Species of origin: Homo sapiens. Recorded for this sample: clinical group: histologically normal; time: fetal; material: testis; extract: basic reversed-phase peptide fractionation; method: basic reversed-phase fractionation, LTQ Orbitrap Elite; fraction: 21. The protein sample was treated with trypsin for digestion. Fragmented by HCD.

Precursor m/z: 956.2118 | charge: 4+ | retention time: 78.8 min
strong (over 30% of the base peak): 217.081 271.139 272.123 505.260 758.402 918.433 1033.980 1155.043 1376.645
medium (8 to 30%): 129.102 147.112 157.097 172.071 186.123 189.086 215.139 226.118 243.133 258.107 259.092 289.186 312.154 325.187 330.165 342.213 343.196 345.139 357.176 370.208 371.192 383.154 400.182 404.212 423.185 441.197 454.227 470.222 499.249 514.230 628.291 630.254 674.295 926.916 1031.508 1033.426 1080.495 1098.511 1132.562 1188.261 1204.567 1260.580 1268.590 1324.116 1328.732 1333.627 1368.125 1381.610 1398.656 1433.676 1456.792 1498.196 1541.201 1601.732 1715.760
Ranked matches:
1) VGN(deam)VQELSELSEQVLETLHDAMHETLC(cam)PGVTDAAK: about even, 60%
2) VGNVQ(deam)ELSELSEQVLETLHDAMHETLC(cam)PGVTDAAK: less likely, 35%
These differ only in where the modification sits.
From protein: Collagen alpha-3(VI) chain (COL6A3, P12111); Protein positions: 1799-1833; Organism: Homo sapiens
Assignments for the leading candidate: 129.10 (a2); 147.11 (y1); 157.10 (b2); 189.09 (internal SE-CO); 215.14 (internal TL); 217.08 (internal SE); 243.13 (internal EL); 258.11 (internal QE); 272.12 (b3); 289.19 (y3); 312.15 (internal ELS-H2O); 330.17 (internal ELS); 343.20 (a4); 345.14 (internal SEQ); 357.18 (internal VQE); 371.19 (b4); 400.18 (internal GN(deam)VQ); 404.21 (y4); 470.22 (internal PGVTD); 499.25 (b5); 505.26 (y5); 628.29 (b6); 758.40 (y8); 918.43 (y9); 926.92 (y17++); 1031.51 (y10); 1033.98 (y19++); 1098.51 (y20++); 1132.56 (y11); 1155.04 (y21++); 1324.12 (y24-H2O++); 1368.13 (y25-NH3++); 1376.65 (y25++); 1398.66 (y13); 1715.76 (y16)